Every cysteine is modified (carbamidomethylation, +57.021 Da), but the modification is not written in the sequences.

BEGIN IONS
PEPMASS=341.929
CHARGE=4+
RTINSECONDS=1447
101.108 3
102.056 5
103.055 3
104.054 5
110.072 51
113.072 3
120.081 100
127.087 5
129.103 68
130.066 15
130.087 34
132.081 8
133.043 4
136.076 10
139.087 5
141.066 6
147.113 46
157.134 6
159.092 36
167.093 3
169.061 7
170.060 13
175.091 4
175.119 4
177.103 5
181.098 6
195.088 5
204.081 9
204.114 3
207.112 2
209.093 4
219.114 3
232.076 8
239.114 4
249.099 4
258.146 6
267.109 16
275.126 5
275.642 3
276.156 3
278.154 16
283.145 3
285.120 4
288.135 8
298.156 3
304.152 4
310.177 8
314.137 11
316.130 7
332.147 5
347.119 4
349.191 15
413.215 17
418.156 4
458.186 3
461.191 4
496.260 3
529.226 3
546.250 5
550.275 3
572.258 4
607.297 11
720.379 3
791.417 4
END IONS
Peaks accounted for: y1 = 147.113, y2 = 276.156, y3 = 413.215, y3^2+ = 207.112, y4 = 550.275, y4^2+ = 275.642, y5 = 607.297, y5^2+ = 304.152, y6 = 720.379, y7 = 791.417, y1-H2O = 129.103, y1-NH3 = 130.087, y2-H2O = 258.146, GHH internal = 332.147, WCA internal = 418.156, GHHE internal = 461.191, KWCA internal = 546.250, imm(K) = 101.108, imm(E) = 102.056, imm(H) = 110.072, imm(C(cam)) = 133.043, imm(W) = 159.092
Leading candidate: VKWCAIGHHEK [99%]
Calculated mass: 1363.6819 Da
Matched intensity: 47%
Cleavages seen: 7 of 10
Residues whose order the peaks leave open: V1-C4

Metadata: organism=Equus caballus. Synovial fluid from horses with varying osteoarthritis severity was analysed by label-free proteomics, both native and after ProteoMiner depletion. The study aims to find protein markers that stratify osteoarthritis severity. Sample conditions: material: synovial fluid; extract: native (no depletion). Protein digestion was performed with trypsin. Spectra were acquired on Q Exactive.